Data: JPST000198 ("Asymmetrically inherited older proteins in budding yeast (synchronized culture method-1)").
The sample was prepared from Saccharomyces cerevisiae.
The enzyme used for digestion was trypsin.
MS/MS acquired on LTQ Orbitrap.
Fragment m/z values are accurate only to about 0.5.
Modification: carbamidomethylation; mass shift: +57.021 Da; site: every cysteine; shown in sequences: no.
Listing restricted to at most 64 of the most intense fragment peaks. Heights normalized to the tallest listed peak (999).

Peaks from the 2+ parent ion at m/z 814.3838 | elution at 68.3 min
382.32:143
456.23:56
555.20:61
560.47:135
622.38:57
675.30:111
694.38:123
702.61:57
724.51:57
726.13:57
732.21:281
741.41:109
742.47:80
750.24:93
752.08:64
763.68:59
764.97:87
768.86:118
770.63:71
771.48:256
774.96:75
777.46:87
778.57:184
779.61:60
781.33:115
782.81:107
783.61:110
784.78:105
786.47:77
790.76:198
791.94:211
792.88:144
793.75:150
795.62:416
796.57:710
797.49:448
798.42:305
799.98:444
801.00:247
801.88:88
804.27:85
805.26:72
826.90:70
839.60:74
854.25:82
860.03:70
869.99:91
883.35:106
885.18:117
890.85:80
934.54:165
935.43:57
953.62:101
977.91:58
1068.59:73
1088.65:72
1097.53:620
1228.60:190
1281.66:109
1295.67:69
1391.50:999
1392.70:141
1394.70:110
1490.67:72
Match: HVYMYCVDNVLSK - 99%
Molecular formula: C72H110N18O21S2
Calculated monoisotopic mass: 1626.7534 Da
Error: -0.2 ppm
Bonds covered: 11 of 12
Protein: UDP-N-acetylglucosamine pyrophosphorylase (QRI1, P43123)
Position in protein: 245-257
What each peak is: b3-H2O (382.32), y5 (560.47), y6 (675.30), b5 (694.38), b12²⁺ (741.41), b6 (854.25), y8 (934.54), b7 (953.62), b8 (1068.59), y9 (1097.53), y10 (1228.60), b10 (1281.66), y11 (1391.50), b11 (1394.70), y12 (1490.67)